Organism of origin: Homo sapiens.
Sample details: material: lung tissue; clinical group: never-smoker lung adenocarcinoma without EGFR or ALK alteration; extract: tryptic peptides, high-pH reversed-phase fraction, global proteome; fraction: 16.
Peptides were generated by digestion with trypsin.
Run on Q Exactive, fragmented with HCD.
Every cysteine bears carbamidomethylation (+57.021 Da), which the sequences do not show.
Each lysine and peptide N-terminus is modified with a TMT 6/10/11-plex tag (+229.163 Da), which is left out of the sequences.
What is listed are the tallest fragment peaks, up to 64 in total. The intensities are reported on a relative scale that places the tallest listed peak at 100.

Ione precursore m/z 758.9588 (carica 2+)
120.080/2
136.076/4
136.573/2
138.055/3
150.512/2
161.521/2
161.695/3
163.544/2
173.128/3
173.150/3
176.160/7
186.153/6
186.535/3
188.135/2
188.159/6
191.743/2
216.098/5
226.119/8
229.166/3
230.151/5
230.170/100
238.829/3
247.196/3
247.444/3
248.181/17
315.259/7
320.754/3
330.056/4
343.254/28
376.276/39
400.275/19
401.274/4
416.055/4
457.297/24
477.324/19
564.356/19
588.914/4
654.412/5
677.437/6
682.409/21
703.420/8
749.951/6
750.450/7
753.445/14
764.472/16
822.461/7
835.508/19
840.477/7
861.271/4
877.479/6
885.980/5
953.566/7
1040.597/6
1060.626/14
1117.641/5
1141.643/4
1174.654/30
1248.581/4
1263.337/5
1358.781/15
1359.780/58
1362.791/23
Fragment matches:
y1+	376.276
y2+	477.324
y3+	564.356
y4+	677.437
y5+	764.472
y6+	835.508
y8+	1060.626
y9+	1117.641
y10+	1174.654
b1+	343.254
b2+	400.275
b3+	457.297
b5+	682.409
b6+	753.445
b7+	840.477
b8+	953.566
b9+	1040.597
b10+	1141.643
b7-H2O+	822.461
a1+	315.259
a5+	654.412
precursor-H2O++	749.951
precursor-NH3++	750.450
int PQ	226.119
whole tag	230.170
Peptide candidates: {"LGGPQASLSTK": "near certain"}
Modifications: only the fixed ones; Formula: C61[13C]8H119N15[15N]2O20; Precursor error: +0.3 ppm; Explained intensity: 65%; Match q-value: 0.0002; Source protein: Peroxisomal 2,4-dienoyl-CoA reductase [(3E)-enoyl-CoA-producing] (DECR2, Q9NUI1); Protein positions: 220-230; Measured neutral mass: 1515.903 Da